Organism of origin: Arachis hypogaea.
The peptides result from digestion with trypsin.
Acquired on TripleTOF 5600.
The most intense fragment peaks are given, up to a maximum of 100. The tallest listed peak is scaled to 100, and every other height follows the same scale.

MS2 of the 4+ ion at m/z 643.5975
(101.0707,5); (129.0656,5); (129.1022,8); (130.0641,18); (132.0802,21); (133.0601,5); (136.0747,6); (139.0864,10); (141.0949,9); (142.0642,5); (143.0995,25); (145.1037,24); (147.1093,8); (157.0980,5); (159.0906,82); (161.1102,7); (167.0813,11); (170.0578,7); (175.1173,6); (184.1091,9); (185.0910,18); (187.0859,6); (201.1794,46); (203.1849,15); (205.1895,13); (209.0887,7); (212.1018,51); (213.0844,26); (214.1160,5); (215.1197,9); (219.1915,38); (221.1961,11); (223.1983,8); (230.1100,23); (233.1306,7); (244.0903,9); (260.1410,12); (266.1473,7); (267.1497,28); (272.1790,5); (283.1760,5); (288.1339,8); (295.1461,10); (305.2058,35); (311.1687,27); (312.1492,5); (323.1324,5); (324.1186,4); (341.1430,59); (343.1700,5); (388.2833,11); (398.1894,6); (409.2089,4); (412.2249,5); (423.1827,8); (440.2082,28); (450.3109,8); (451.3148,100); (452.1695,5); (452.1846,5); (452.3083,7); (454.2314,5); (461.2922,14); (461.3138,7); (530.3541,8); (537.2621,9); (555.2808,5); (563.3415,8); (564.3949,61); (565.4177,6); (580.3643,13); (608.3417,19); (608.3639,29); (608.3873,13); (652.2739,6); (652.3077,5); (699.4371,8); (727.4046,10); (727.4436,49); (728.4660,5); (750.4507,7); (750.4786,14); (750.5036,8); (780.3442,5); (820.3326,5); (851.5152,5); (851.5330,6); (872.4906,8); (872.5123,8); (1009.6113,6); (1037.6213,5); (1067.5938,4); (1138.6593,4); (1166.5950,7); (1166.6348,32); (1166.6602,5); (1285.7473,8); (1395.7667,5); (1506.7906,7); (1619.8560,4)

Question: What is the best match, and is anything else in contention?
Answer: FFK[iTRAQ8plex]PNVEPDQLTTWLK[iTRAQ8plex] [secure]

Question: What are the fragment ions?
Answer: imm(Q) 101.07; imm(W) 159.09; a2 267.15; b2 295.15; int(PNV) 311.17; int(PDQ) 341.14; int(PNVE) 440.21; y1 451.31; int(PDQL) 454.23; int(PNVEP) 537.26; int(PDQLT) 555.28; y2 564.39; a3 699.44; b3 727.44; y3 750.48; y4 851.53; a6 1009.61; b6 1037.62; a7 1138.66; b7 1166.66; b10 1506.79; b11 1619.86

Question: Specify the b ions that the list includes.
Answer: b2, b3, b6, b7, b10 and b11.

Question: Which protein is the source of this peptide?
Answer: Protein disulfide-isomerase (Ahy_A07g033739, A0A445C9Y8), residues 341 to 356.

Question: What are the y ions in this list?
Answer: y1, y2, y3 and y4.